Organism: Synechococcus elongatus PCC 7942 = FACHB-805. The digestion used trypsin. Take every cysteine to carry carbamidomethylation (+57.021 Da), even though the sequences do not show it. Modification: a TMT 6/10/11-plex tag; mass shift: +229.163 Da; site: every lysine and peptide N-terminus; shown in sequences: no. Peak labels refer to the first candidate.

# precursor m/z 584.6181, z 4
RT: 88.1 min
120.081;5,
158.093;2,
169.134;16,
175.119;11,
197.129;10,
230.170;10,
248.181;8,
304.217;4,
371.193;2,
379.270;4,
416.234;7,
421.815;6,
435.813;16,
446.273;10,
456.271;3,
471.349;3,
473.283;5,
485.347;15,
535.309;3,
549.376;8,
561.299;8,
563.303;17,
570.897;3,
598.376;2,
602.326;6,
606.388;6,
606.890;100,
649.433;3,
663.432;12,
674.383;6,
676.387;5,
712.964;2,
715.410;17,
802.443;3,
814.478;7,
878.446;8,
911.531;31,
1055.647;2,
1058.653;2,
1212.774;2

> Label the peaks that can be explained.
175.12 [y1 +R] | 473.28 [y4 +QVA] | 602.33 [y5 +E] | 715.41 [y6 +L] | 814.48 [y7 +V] | 911.53 [y8 +P] | 456.27 [y8++] | 379.27 [b3++ +KIG] | 435.81 [b4++ +L] | 485.35 [b5++ +V] | 549.38 [b6++ +Q] | 1212.77 [b7 +D] | 606.89 [b7++] | 663.43 [b8++ +L] | 712.96 [b9++ +V] | 158.09 [y1-NH3] | 598.38 [b7-NH3++] | 169.13 [internal-VP-CO] | 197.13 [internal-VP] | 371.19 [internal-LEQ] | 230.17 [tag ion]

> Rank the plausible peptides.
1) KIGLVQDLVPVLEQVAR (0.99)
Apparently also in the isolation window: GEFLSDAQLDALSR, charge 3, m/z 584.31; its peaks: 416.23 [b2] | 446.27 [y4] | 561.30 [y5] | 563.30 [b3] | 674.38 [y6] | 676.39 [b4] | 802.44 [y7] | 878.45 [b6]